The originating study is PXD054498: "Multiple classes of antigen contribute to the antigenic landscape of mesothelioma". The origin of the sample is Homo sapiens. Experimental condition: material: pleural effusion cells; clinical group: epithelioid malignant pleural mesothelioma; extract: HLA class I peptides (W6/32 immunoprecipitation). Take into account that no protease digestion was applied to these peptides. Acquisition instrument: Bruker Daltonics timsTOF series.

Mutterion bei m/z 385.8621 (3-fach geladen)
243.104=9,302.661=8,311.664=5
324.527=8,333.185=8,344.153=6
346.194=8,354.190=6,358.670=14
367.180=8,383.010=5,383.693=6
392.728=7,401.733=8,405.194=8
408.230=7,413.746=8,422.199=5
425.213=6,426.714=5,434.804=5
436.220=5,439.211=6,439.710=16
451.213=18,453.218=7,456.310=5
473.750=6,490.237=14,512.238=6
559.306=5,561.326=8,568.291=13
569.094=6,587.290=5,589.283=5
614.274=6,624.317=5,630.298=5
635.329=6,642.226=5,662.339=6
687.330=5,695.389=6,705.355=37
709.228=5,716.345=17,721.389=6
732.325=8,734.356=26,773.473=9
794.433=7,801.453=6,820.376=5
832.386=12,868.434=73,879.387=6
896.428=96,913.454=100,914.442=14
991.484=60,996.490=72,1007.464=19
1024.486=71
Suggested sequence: ELFRYNSNL
Estimated probability: 95%
Mods: none; Molecular formula: C52H78N14O16; Theoretical neutral mass: 1154.5720 Da; Precursor error: -6.5 ppm; Cleavages seen: 4 of 8; From protein: Zinc finger protein 749 (ZNF749, O43361); Protein positions: 231-239; Observed mass: 1154.564 Da; Order not shown by the fragments: E1-L2, R4-N6, S7-N8
Fragment matches:
243.104=9 ?,302.661=8 ?,311.664=5 ?
324.527=8 ?,333.185=8 y3+,344.153=6 ?
346.194=8 b5-H2O++,354.190=6 ?,358.670=14 ?
367.180=8 ?,383.010=5 ?,383.693=6 y6++
392.728=7 ?,401.733=8 ?,405.194=8 ?
408.230=7 ?,413.746=8 ?,422.199=5 ?
425.213=6 ?,426.714=5 ?,434.804=5 ?
436.220=5 ?,439.211=6 ?,439.710=16 ?
451.213=18 ?,453.218=7 ?,456.310=5 ?
473.750=6 ?,490.237=14 ?,512.238=6 ?
559.306=5 ?,561.326=8 ?,568.291=13 ?
569.094=6 ?,587.290=5 ?,589.283=5 ?
614.274=6 ?,624.317=5 ?,630.298=5 ?
635.329=6 ?,642.226=5 ?,662.339=6 ?
687.330=5 ?,695.389=6 ?,705.355=37 ?
709.228=5 ?,716.345=17 ?,721.389=6 ?
732.325=8 ?,734.356=26 ?,773.473=9 ?
794.433=7 ?,801.453=6 ?,820.376=5 ?
832.386=12 ?,868.434=73 ?,879.387=6 ?
896.428=96 y7-NH3+,913.454=100 y7+,914.442=14 y7+ M+1
991.484=60 ?,996.490=72 a8+,1007.464=19 b8-NH3+
1024.486=71 b8+